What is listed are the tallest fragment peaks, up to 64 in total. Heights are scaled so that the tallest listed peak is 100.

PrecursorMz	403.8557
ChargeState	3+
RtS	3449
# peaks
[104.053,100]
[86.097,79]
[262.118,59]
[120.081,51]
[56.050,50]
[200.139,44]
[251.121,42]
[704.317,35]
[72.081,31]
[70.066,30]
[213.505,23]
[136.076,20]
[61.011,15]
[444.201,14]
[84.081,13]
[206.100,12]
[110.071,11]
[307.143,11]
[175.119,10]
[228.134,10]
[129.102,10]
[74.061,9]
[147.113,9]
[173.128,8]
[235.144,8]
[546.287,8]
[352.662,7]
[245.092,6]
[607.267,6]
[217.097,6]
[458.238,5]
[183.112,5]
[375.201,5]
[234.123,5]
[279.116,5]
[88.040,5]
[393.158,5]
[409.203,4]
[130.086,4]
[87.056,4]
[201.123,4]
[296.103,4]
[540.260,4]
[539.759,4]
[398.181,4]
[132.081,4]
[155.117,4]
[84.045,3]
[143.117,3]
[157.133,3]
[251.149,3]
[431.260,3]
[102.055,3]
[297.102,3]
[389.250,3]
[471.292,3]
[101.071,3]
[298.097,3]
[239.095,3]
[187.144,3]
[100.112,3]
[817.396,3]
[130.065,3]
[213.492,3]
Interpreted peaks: y1+ at 147.113, y1++ at 74.061, y2+ at 307.143, y3+ at 444.201, y4+ at 607.267, y5+ at 704.317, y5++ at 352.662, y6+ at 817.396, y6++ at 409.203, y8++ at 539.759, b2+ at 279.116, b3+ at 393.158, y1-H2O+ at 129.102, y1-NH3+ at 130.086, a2+ at 251.121, parent-NH3+++ at 398.181, int. NL-CO at 200.139, int. NL at 228.134, int. FN-CO at 234.123, int. FN at 262.118, int. HC[Carbamidomethyl] at 298.097, int. FNL at 375.201, imm(P) at 70.066, imm(K-NH3) at 84.081, imm(L/I) at 86.097, imm(N) at 87.056, imm(M) at 104.053, imm(H) at 110.071, imm(F) at 120.081, imm(Y) at 136.076, y8++ isotope at 540.260
Suggested sequence: MFNLPYHC[Carbamidomethyl]K, probability 99%
Modified residues: carbamidomethylation on C8
Monoisotopic mass: 1208.5471 Da
Bond coverage: 8 of 8
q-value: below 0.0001
From protein: Cyanate hydratase (cyn1, J9VK01)
Position in protein: 1-9
Observed mass: 1208.545 Da
Order not fixed by the main ion series: none

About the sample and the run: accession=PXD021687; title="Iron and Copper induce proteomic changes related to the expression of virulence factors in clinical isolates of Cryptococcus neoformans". The sample derives from Cryptococcus neoformans VNI. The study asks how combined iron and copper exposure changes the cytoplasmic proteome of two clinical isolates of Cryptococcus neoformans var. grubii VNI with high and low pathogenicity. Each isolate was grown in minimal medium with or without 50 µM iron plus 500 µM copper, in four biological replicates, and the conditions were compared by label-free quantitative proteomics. Sample details: strain: clinical isolate 2807 (VNI); material: cytoplasmic protein extract of yeast cells; medium: minimal medium. Proteolytic enzyme: trypsin. Instrument | Q Exactive HF.